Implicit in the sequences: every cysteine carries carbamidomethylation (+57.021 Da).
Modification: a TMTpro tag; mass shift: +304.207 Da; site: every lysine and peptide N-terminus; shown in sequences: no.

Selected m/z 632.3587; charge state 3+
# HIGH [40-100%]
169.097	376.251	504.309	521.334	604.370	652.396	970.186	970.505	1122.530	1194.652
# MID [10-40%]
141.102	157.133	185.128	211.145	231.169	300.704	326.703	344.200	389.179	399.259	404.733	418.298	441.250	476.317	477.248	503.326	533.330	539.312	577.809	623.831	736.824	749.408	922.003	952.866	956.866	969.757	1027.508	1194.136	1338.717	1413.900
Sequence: YAICSALAASALPALV, fairly high, 85%
Precursor mass error: -0.8 ppm | Matched intensity: 10% | Protein match: Large ribosomal subunit protein uL4 (RPL4, P36578) | Position in protein: 122-137 | Precursor neutral mass: 1894.054 Da | Termini: one end was not made by the enzyme | Stretches of unproven order: Y1-A2, C4-L12, P13-A14, L15-V16
What each peak is: 231.169 = y2+; 399.259 = y4+; 539.312 = b2+; 652.396 = b3+

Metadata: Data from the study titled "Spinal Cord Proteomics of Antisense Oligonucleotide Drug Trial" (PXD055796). The sample is from Homo sapiens. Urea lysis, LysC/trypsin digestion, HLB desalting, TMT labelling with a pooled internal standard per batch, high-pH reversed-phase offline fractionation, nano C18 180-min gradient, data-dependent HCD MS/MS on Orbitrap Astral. The sample: run type: fraction series; material: spinal cord tissue; extract: high-pH reversed-phase peptide fraction; fraction: 28. The proteins had been digested by trypsin. Measured on Orbitrap Astral (HCD).